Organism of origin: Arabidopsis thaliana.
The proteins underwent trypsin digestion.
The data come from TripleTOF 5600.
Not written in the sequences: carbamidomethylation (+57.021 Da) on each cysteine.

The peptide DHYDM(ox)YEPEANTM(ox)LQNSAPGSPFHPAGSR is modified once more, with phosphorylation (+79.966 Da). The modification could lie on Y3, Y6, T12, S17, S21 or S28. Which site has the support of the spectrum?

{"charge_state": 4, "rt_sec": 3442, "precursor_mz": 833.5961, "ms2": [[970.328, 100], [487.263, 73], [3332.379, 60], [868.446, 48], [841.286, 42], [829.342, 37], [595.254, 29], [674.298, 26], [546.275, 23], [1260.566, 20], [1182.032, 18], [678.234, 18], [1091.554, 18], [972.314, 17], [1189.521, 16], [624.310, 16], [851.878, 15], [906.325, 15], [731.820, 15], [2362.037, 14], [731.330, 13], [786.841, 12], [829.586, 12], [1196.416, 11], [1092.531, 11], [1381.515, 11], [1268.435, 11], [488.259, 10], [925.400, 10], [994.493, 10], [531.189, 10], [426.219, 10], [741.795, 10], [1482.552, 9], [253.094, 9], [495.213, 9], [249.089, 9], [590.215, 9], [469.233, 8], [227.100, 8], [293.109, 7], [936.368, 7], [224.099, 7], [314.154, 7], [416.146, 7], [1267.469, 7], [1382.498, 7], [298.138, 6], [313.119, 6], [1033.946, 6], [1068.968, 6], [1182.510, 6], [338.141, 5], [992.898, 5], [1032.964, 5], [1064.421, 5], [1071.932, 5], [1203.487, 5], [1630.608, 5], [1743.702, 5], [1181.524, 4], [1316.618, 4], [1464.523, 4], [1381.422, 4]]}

The assignment to S21 agrees with y(11) 2+ at 595.254, y(11) at 1189.521 and y(12) at 1260.566, while the assignment to S17 does not. A modification at S21 accounts for y(5) at 487.263, y(6) at 624.310 and y(8) at 868.446, whereas one at S28 does not. Judged by y(11) 2+ at 595.254, y(13) 2+ at 674.298 and y(12) at 1260.566, the fit is to S21 and not to T12. The modification is placed on S21, which gives DHYDM(ox)YEPEANTM(ox)LQNSAPGS(ph)PFHPAGSR.

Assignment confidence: 0.99
What each peak is:
- 970.328: b(7)
- 487.263: y(5)
- 868.446: y(8)
- 841.286: b(6)
- 829.342: parent-NH3 4+
- 595.254: y(11) 2+
- 674.298: y(13) 2+
- 546.275: y(11)-H3PO4 2+
- 1260.566: y(12)
- 1091.554: y(11)-H3PO4
- 1189.521: y(11)
- 624.310: y(6)
- 851.878: y(16) 2+
- 906.325: b(7)-CH4SO
- 2362.037: y(22)
- 731.330: y(14) 2+
- 786.841: y(15)-NH3 2+
- 829.586: parent-NH3 4+ M+1
- 1196.416: b(9)
- 1381.515: b(11)
- 925.400: y(17) 2+
- 994.493: y(10)-H3PO4
- 531.189: b(4)
- 426.219: y(8)-NH3 2+
- 1482.552: b(12)
- 253.094: b(2)
- 249.089: internal TM(ox)
- 469.233: y(9)-H3PO4 2+
- 1267.469: b(10)
- 298.138: internal PEA
- 992.898: b(16) 2+
- 1032.964: y(19) 2+
- 1071.932: b(18) 2+
- 1181.524: y(22) 2+
- 1464.523: b(12)-H2O